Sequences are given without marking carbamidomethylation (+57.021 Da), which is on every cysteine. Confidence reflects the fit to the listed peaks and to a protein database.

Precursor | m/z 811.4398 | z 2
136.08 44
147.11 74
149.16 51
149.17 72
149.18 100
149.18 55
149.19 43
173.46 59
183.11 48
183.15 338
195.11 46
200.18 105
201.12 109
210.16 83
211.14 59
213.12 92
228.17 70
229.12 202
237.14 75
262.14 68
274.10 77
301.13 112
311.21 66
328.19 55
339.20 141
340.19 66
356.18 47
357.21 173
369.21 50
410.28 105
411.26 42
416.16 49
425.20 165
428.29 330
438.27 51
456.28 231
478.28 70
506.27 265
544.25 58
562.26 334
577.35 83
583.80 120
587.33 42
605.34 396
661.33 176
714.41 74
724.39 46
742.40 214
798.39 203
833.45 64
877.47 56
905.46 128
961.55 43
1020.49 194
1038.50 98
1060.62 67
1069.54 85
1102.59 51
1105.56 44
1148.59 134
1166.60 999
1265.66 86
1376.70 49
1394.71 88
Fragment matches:
147.11	y1 +K
262.14	y2 +D
425.20	y3 +Y
562.26	y4 +H
661.33	y5 +V
798.39	y6 +H
1069.54	y9 +GTI
1166.60	y10 +P
583.80	y10^2
1265.66	y11 +V
1394.71	y12 +E
228.17	b2 +KV
357.21	b3 +E
456.28	b4 +V
961.55	b9
1060.62	b10 +V
544.25	y4-H2O
1148.59	y10-H2O
1376.70	y12-H2O
210.16	b2-H2O
211.14	b2-NH3
339.20	b3-H2O
340.19	b3-NH3
438.27	b4-H2O
200.18	a2
428.29	a4
201.12	internal VE-CO
229.12	internal VE
237.14	internal HV
301.13	internal HY
328.19	internal VEV
369.21	internal PGTI
416.16	internal HYD
506.27	internal PGTIH
605.34	internal PGTIHV
136.08	imm. Y
Ranked matches: {"KVEVPGTIHVHYDK": 0.99}
Modifications: none
Molecular formula: C74H116N20O21
Mass error: +1.6 ppm
Intensity explained: 69%
Bond coverage: 10 of 13
Protein's organism: Fusobacterium nucleatum
Measured neutral mass: 1620.865 Da
Residues the ladder does not order: K1-V2, G6-I8

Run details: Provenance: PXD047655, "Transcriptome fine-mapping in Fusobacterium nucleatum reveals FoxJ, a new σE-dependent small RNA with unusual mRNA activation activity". Sample origin: Fusobacterium nucleatum subsp. nucleatum ATCC 23726. Conditions of this sample: strain: ATCC 23726; material: cells; genome: NZ_CP028109.1. Protease for the digest: trypsin. Data were collected with HCD fragmentation on Orbitrap Fusion.